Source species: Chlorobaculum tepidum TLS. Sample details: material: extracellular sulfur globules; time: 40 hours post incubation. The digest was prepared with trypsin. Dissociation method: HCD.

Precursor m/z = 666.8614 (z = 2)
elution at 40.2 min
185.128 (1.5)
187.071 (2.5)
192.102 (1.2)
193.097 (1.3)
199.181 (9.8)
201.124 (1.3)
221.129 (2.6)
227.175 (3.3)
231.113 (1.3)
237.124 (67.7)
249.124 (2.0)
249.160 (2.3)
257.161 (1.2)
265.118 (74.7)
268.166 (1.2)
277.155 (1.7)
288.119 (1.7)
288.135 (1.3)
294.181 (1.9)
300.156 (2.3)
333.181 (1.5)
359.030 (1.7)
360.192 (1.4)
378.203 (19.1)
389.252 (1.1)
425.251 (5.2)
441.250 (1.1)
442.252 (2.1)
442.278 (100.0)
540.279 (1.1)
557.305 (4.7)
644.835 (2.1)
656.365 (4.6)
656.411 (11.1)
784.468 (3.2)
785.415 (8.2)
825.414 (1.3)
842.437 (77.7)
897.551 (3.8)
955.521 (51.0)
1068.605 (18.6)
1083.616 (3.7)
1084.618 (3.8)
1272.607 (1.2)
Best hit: TYIIGEVDPAVR
Certainty: 99%
Alternative assignments: none in contention
Molecular formula: C60H97N15O19; Monoisotopic mass: 1331.7085 Da; Backbone bonds with an ion: 6 of 11; Species: Chlorobaculum tepidum; Order not fixed by the main ion series: T1-Y2, E6-V7, P9-R12
Peak annotations:
185.128 (1.5) <n/a>
187.071 (2.5) <internal-GE>
192.102 (1.2) <n/a>
193.097 (1.3) <n/a>
199.181 (9.8) <internal-II-CO>
201.124 (1.3) <n/a>
221.129 (2.6) <n/a>
227.175 (3.3) <internal-II>
231.113 (1.3) <n/a>
237.124 (67.7) <a2>
249.124 (2.0) <n/a>
249.160 (2.3) <internal-YI-CO>
257.161 (1.2) <y2-NH3>
265.118 (74.7) <b2>
268.166 (1.2) <internal-PAV>
277.155 (1.7) <internal-YI>
288.119 (1.7) <n/a>
288.135 (1.3) <n/a>
294.181 (1.9) <n/a>
300.156 (2.3) <internal-IGE>
333.181 (1.5) <n/a>
359.030 (1.7) <n/a>
360.192 (1.4) <b3-H2O>
378.203 (19.1) <b3>
389.252 (1.1) <n/a>
425.251 (5.2) <y4-NH3>
441.250 (1.1) <n/a>
442.252 (2.1) <n/a>
442.278 (100.0) <y4>
540.279 (1.1) <y5-NH3>
557.305 (4.7) <y5>
644.835 (2.1) <n/a>
656.365 (4.6) <n/a>
656.411 (11.1) <n/a>
784.468 (3.2) <n/a>
785.415 (8.2) <y7>
825.414 (1.3) <y8-NH3>
842.437 (77.7) <y8>
897.551 (3.8) <n/a>
955.521 (51.0) <y9>
1068.605 (18.6) <y10>
1083.616 (3.7) <n/a>
1084.618 (3.8) <n/a>
1272.607 (1.2) <n/a>
Likely interfering peptide: FTGELQPGITLR (2+, m/z 666.37): b2 = 249.12, y3 = 389.25, y6 = 656.41, y7 = 784.47, y8 = 897.55, y10 = 1083.62